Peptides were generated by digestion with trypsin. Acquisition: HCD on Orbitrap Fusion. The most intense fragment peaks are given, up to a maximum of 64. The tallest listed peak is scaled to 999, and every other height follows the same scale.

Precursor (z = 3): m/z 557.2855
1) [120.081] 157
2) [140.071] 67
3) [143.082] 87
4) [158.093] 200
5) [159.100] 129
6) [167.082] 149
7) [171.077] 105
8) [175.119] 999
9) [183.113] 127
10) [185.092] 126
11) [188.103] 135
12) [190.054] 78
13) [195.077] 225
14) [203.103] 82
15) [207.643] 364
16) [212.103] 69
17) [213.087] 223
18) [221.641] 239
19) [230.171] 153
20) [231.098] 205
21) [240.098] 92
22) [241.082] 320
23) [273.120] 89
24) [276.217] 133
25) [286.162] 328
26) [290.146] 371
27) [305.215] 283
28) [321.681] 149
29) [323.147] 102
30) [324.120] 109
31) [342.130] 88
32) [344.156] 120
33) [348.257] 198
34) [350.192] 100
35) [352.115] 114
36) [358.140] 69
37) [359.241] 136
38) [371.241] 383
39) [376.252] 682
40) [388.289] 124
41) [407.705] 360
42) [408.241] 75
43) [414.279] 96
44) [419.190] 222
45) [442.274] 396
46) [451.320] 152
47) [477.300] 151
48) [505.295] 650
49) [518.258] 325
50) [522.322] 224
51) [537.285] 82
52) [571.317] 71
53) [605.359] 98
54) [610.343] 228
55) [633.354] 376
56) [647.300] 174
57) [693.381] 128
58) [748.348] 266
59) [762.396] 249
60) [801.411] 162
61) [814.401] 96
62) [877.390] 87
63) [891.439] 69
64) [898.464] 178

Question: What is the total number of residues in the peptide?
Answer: Residue count: 13.

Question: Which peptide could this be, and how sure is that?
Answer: [TMTpro]-HEAGDVM[Oxidation]GGHAIR
P(correct): 99%

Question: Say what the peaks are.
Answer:
175.12: y1
359.24: y3
610.34: y6
442.27: b1
221.64: b1 2+
571.32: b2
286.16: b2 2+
321.68: b3 2+
350.19: b4 2+
814.40: b5
407.71: b5 2+
158.09: y1-NH3
693.38: y7-CH4SO
647.30: b10-H2O 2+
414.28: a1
323.15: int(GGHA)
305.22: whole tag

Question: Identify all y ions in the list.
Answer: y1, y3 and y6.

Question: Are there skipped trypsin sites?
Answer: None present.